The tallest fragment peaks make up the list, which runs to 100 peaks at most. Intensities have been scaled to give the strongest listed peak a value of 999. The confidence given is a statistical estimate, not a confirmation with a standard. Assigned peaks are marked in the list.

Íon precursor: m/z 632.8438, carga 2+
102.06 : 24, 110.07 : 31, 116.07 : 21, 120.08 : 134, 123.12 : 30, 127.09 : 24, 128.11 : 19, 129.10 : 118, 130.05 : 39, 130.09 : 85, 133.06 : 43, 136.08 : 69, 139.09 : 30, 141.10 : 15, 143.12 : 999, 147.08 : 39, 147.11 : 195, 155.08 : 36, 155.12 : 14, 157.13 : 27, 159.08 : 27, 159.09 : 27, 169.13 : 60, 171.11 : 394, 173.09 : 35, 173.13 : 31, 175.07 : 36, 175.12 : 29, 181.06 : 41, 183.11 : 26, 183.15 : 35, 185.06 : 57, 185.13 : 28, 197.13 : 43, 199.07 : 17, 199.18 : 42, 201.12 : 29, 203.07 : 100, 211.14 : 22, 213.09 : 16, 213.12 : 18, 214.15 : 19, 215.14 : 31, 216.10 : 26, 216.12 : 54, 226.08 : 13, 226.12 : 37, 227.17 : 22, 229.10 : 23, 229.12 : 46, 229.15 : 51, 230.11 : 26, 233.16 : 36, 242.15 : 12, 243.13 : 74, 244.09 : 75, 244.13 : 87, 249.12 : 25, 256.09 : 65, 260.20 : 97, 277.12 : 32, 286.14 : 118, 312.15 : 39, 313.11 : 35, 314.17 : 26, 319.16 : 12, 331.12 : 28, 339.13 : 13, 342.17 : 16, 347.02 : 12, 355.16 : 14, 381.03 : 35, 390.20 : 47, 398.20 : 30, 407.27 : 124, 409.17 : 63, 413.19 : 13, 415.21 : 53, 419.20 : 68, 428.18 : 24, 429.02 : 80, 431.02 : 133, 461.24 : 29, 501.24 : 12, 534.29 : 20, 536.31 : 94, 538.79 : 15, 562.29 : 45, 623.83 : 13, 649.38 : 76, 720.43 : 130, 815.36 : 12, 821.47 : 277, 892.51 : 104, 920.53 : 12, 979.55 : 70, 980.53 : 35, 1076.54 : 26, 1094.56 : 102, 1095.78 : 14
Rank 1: no reliable match

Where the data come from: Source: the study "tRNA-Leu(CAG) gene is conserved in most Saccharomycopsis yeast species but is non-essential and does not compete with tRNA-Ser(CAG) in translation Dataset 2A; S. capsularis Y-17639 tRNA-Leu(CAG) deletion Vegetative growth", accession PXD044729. In terms of species, the sample is from Saccharomycopsis capsularis. Sample details: strain: NRRL Y-17639; genotype: tRNA-Leu(CAG) deletion; material: cells; medium: YPD agar; time: 3 days vegetative growth. Proteins were subjected to digestion with trypsin. Run on Q Exactive. Fragment m/z values are singly charged equivalents where a charge could be assigned, and as recorded otherwise.